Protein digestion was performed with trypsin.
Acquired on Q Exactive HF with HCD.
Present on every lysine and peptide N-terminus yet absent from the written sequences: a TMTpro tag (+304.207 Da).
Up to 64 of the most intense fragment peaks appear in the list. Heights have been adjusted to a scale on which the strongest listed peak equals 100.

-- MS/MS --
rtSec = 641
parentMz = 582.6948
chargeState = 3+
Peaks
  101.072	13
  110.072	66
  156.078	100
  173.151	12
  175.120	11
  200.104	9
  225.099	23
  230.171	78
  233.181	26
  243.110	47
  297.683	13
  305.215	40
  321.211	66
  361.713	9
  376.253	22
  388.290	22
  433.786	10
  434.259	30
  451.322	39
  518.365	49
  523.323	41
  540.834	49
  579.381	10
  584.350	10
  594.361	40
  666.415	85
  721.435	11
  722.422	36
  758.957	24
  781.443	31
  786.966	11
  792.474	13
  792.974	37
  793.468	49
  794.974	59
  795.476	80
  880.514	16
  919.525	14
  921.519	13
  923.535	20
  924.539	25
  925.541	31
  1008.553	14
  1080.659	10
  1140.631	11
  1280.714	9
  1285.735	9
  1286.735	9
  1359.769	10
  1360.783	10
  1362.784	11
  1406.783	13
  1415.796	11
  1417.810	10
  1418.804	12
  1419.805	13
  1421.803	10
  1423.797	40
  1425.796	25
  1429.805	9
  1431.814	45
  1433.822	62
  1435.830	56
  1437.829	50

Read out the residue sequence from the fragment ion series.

A precursor at m/z 582.6948 with charge 3+ means a neutral mass of 1745.063 Da.

y ladder, starting at 19.018 for water plus a proton, read from the C-terminus:
y1 451.322: +432.304 = K(+304.21)
y2 579.381: +128.059 = Q
y3 666.415: +87.034 = S
y4 781.443: +115.028 = D
y5 880.514: +99.071 = V
Interval from the last y ion to the full peptide (MH+): 865.56 = a mass that would fit E + K(+304.21), after taking off the terminal +304.21

b ladder, starting at 1.007 for a proton, read from the N-terminus:
b1 434.259: +433.252 = E with the terminal +304.21
b? 1080.659: +646.400 = an unassigned stretch
How far from the last b ion to MH+ minus water? 647.40 = an unassigned stretch

b 434.259 plus y 880.514 differs from the neutral mass plus two protons by 432.30 = K(+304.21)

The matched sequence, EKVDSQK, has a theoretical mass of 1745.050 Da.

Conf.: secure
Explained peaks:
101.072 imm. Q
305.215 whole tag
433.786 b_2(2+)
434.259 b_1
451.322 y_1
540.834 b_4(2+)
579.381 y_2
584.350 b_5(2+)
666.415 y_3
781.443 y_4
880.514 y_5
1080.659 b_4